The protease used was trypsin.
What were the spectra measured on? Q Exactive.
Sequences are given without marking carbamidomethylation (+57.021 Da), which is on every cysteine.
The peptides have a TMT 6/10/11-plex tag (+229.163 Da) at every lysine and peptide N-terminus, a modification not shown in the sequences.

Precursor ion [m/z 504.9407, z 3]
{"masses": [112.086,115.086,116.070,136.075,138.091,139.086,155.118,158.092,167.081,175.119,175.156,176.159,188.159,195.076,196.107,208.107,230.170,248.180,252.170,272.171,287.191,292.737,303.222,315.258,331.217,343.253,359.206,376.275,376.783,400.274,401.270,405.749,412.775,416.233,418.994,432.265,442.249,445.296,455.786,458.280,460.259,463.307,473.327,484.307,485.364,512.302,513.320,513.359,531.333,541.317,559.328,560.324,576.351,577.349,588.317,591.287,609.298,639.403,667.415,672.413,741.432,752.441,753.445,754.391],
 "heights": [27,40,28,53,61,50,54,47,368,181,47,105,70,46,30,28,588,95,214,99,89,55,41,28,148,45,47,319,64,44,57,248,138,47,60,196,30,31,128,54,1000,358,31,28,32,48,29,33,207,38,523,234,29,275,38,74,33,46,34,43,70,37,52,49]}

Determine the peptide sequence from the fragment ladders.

Charge 3+ and m/z 504.9407 put the neutral mass of the precursor at 1511.800 Da.

From the C-terminus, the y series, with water plus one proton (19.018) as its origin:
y1 376.275: +357.257 = K(+229.16)
y2 463.307: +87.032 = S
y3 577.349: +114.042 = N
Remainder from the last y ion to MH+: 935.46 = an unassigned stretch

The b ions, taken from the N-terminus, build up from a proton (1.007):
b1 331.217: +330.210 = T with the terminal +229.16
b2 460.259: +129.042 = E
b3 559.328: +99.069 = V
b4 672.413: +113.085 = L/I

Between the cleavages of b 672.413 and y 577.349, by the precursor mass: 264.05 = an unassigned stretch

That gives TEVL(264.05 Da)NSK; these steps do not settle the rest. Each L may be isoleucine.

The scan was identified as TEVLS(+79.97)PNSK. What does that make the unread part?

- S(+79.97)P: calculated 264.051, observed 264.05
Total: 1511.800 Da calculated, 1511.800 Da from the precursor.

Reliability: 99%
Fragment matches: 230.170 whole tag, 303.222 a(1), 331.217 b(1), 376.275 y(1), 432.265 a(2), 442.249 b(2)-H2O, 445.296 y(2)-H2O, 460.259 b(2), 463.307 y(2), 531.333 a(3), 541.317 b(3)-H2O, 559.328 b(3), 560.324 y(3)-NH3, 577.349 y(3), 672.413 b(4), 741.432 b(5)-H3PO4